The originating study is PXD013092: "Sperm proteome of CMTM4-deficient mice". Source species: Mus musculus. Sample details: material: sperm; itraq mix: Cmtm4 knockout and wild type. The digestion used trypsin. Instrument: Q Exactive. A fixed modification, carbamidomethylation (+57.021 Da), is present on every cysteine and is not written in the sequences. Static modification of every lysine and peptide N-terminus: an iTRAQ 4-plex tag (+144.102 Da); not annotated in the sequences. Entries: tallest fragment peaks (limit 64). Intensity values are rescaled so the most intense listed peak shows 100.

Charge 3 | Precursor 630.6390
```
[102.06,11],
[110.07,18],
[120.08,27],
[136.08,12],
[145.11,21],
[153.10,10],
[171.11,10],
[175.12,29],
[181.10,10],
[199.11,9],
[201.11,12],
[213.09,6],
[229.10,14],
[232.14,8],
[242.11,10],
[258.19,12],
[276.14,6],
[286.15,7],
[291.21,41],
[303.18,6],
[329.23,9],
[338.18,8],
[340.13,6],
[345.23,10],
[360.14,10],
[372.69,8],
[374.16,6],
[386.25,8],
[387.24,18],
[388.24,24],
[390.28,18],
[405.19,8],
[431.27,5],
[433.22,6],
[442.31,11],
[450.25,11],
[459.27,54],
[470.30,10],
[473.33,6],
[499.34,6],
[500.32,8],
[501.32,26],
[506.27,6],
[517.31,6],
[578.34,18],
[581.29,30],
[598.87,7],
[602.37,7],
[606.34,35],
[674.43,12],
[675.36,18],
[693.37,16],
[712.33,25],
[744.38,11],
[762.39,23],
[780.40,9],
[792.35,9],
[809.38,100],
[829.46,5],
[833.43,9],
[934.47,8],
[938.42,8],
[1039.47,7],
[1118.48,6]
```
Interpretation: SLNFSSATEPMMFQR - near certain
Modified residues: only the fixed ones; Formula: C79[13C]3H128N21[15N]O25S2; Calculated mass: 1888.8933 Da; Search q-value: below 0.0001; From protein: Dynein axonemal heavy chain 8 (Dnah8, Q91XQ0); Observed mass: 1888.895 Da; Residues whose order the peaks leave open: none
Fragment matches: immonium E 102.06, immonium F 120.08, cleaved tag 145.11, y1 175.12, internal PM-CO 201.11, internal PM 229.10, b1 232.14, internal FQ 276.14, y2-NH3 286.15, y2 303.18, b2 345.23, internal PMM 360.14, y6++ 405.19, a3 431.27, y3-NH3 433.22, y3 450.25, b3 459.27, a4 578.34, y4 581.29, b4 606.34, b5-H2O 675.36, b5 693.37, y5 712.33, b6-H2O 762.39, b6 780.40, y6-NH3 792.35, y6 809.38, b7-H2O 833.43, b8-H2O 934.47, y7 938.42, y8 1039.47